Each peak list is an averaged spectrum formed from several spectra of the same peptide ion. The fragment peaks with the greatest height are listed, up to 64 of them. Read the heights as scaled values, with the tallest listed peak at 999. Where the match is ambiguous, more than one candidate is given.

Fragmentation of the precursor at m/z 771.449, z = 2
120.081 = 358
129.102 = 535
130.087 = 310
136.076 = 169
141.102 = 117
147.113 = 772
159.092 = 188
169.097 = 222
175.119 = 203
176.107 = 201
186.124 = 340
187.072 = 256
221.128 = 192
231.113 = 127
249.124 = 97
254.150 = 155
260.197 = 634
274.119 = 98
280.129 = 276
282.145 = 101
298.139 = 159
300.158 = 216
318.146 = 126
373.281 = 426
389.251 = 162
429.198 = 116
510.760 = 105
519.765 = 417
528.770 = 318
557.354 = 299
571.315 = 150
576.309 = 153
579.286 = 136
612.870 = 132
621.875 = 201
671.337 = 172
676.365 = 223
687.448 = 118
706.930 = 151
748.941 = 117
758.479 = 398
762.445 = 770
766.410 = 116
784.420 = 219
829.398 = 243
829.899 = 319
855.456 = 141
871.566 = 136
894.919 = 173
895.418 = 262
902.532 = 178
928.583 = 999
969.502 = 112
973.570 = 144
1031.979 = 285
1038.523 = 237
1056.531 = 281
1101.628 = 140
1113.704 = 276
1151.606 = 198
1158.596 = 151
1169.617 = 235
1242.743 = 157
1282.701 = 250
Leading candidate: VN[Deamidated]SLQQINSLALIK
How sure: 90%
Also possible: nothing close
Elemental formula: C68H120N18O22 | Cleavages seen: 5 of 13 | Stretches of unproven order: V1-Q6, N8-A11
Peaks accounted for: [(147.113, "y1"), (762.445, "prec-H2O++"), (260.197, "y2"), (129.102, "y1-H2O"), (373.281, "y3"), (758.479, "y7"), (130.087, "y1-NH3"), (1282.701, "b12"), (1169.617, "b11"), (784.420, "b7"), (1151.606, "b11-H2O"), (671.337, "b6"), (871.566, "y8"), (766.410, "b7-H2O")]

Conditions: Species sampled: Escherichia coli. Fragmentation was done with HCD.